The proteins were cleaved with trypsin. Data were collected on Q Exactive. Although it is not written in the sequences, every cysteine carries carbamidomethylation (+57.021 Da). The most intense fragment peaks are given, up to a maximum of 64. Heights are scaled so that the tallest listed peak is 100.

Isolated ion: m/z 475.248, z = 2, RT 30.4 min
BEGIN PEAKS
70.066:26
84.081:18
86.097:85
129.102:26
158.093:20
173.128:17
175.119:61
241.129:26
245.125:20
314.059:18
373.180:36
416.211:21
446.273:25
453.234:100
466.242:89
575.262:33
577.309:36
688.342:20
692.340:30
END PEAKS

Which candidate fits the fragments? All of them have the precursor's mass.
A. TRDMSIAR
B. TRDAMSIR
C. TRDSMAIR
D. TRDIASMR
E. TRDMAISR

It is E, TRDMAISR.

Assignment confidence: 99%
Matched peaks: 86.097 is imm L/I; 158.093 is y1-NH3; 175.119 is y1; 241.129 is b2-NH3; 245.125 is y2-NH3; 373.180 is b3; 416.211 is y7-NH3++; 446.273 is y4; 466.242 is precursor-H2O++; 575.262 is b5; 577.309 is y5; 688.342 is b6; 692.340 is y6